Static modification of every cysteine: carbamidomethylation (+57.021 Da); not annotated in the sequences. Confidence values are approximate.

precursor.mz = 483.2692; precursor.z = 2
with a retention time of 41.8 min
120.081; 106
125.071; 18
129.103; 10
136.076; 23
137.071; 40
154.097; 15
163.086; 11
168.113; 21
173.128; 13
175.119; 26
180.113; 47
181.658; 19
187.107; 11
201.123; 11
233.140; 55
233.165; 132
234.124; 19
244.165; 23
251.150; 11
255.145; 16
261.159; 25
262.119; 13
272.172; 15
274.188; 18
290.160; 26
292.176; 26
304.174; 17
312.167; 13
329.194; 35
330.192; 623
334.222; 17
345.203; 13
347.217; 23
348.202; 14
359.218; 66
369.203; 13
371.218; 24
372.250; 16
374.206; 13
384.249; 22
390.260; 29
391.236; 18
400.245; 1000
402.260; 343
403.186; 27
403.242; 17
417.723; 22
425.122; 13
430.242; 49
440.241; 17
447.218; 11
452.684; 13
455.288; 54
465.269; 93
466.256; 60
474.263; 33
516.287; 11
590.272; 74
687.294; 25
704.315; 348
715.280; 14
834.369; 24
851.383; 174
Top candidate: VTLHWGPR
Probability: 90%
Next best: none
Calculated monoisotopic mass: 964.5243 Da; Error: -0.5 ppm; Intensity explained: 4%; Protein: Conserved protein (Rv1215c, O05316); Residues whose order the peaks leave open: V1-T2, L3-W5
What each peak is: y1 175.119, y2 272.172, y3 329.194, b2 201.123, y2-NH3 255.145, y3-NH3 312.167, a2 173.128, prec-H2O^2 474.263
Probable second peptide in the scan: IFNCTGPR, charge 2, m/z 482.74; its peaks: b2 261.159, y4 430.242, y5 590.272, y6 704.315, y7 851.383

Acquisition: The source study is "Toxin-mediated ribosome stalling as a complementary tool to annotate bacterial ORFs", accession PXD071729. The sample was sourced from Mycobacterium tuberculosis H37Rv. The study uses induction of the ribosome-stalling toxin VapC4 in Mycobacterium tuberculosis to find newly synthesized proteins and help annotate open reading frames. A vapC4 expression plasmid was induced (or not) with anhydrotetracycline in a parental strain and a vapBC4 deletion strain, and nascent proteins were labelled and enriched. Cleavage enzyme: trypsin. Mass spectrometer: Orbitrap Eclipse.